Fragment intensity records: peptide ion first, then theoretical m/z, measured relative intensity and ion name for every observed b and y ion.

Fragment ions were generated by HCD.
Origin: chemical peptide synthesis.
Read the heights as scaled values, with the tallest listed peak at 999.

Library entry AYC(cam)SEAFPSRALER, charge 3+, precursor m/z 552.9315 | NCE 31
(175.119,60) y1
(235.108,90) b2
(395.138,40) b3
(414.738,70) y7²⁺
(488.272,80) y8²⁺
(523.791,210) y9²⁺
(588.312,160) y10²⁺
(631.828,619) y11²⁺
(711.843,999) y12²⁺
(793.375,40) y13²⁺

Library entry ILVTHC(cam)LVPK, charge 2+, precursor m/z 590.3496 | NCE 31
(147.113,100) y1
(227.175,529) b2
(244.166,999) y2
(326.244,60) b3
(343.234,50) y3
(377.207,100) y6²⁺
(419.236,10) b7²⁺
(427.292,10) b4
(427.731,190) y7²⁺
(456.318,20) y4
(477.266,290) y8²⁺
(533.807,250) y9²⁺
(564.350,40) b5
(616.349,100) y5
(724.381,180) b6
(753.408,180) y6
(837.465,260) b7
(854.455,340) y7
(936.534,390) b8
(953.524,410) y8
(1066.608,60) y9

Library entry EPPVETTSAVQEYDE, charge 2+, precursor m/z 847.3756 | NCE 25
(148.060,210) y1
(263.087,869) y2
(423.224,160) b4
(426.151,480) y3
(552.266,90) b5
(555.193,260) y4
(653.314,50) b6
(683.252,410) y5
(754.362,80) b7
(782.320,150) y6
(841.394,140) b8
(853.357,40) y7
(912.431,460) b9
(1011.499,999) b10
(1139.558,490) b11
(1268.600,519) b12
(1431.664,160) b13

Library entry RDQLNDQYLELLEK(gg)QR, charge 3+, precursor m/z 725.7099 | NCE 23
(175.119,170) y1
(303.178,240) y2
(394.225,170) y5²⁺
(435.707,170) b7²⁺
(450.767,130) y6²⁺
(513.278,70) b4
(515.288,70) y7²⁺
(517.239,420) b8²⁺
(545.315,360) y3
(571.830,120) y8²⁺
(573.781,330) b9²⁺
(627.321,70) b5
(638.302,999) b10²⁺
(674.358,989) y4
(694.844,559) b11²⁺
(742.348,110) b6
(751.386,210) b12²⁺
(787.442,799) y5
(815.907,150) b13²⁺
(870.406,440) b7
(900.526,400) y6
(936.976,100) b14²⁺
(1001.005,120) b15²⁺
(1029.569,470) y7
(1033.470,589) b8
(1142.653,140) y8
(1146.554,170) b9
(1275.596,330) b10
(1388.680,90) b11

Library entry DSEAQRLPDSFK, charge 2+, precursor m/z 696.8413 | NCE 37
(147.113,589) y1
(203.066,160) b2
(294.181,300) y2
(332.109,130) b3
(344.156,30) b6²⁺
(381.213,430) y3
(403.146,70) b4
(495.772,20) y8²⁺
(496.240,50) y4
(531.205,20) b5
(531.291,80) y9²⁺
(593.293,320) y5
(595.812,50) y10²⁺
(639.328,150) y11²⁺
(687.306,430) b6
(706.377,80) y6
(800.390,260) b7
(862.478,140) y7
(897.442,220) b8
(990.537,120) y8
(1012.469,999) b9
(1061.574,220) y9
(1099.501,430) b10
(1190.616,60) y10
(1246.570,130) b11

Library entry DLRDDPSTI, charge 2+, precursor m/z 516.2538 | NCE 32
(132.102,290) y1
(229.118,20) b2
(233.150,290) y2
(308.140,40) b5²⁺
(356.667,30) b6²⁺
(385.219,40) b3
(400.183,10) b7²⁺
(417.234,20) y4
(450.707,10) b8²⁺
(500.246,170) b4
(615.273,999) b5
(712.326,130) b6
(799.358,340) b7
(803.389,20) y7
(900.406,210) b8

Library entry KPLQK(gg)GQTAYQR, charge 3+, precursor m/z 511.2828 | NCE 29
(175.119,100) y1
(226.155,180) b2
(233.624,20) y3²⁺
(303.178,120) y2
(319.666,60) y5²⁺
(339.239,160) b3
(355.221,110) b5²⁺
(383.732,50) b6²⁺
(447.761,90) b7²⁺
(466.241,719) y3
(467.298,100) b4
(498.285,80) b8²⁺
(533.275,90) y8²⁺
(537.278,759) y4
(597.305,70) y9²⁺
(638.326,999) y5
(653.847,70) y10²⁺
(702.373,350) y11²⁺
(766.384,130) y6
(823.406,290) y7
(894.516,80) b7
(1065.544,50) y8

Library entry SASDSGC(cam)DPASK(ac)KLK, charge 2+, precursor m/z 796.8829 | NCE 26
(147.113,40) y1
(159.076,120) b2
(260.197,50) y2
(361.135,50) b4
(388.292,80) y3
(448.167,40) b5
(558.397,50) y4
(616.819,410) y11²⁺
(645.429,40) y5
(674.332,130) y12²⁺
(717.848,589) y13²⁺
(753.367,50) y14²⁺
(780.246,430) b8
(813.519,999) y7
(928.546,170) y8
(1088.577,50) y9
(1145.598,230) y10
(1232.630,150) y11
(1446.653,50) b14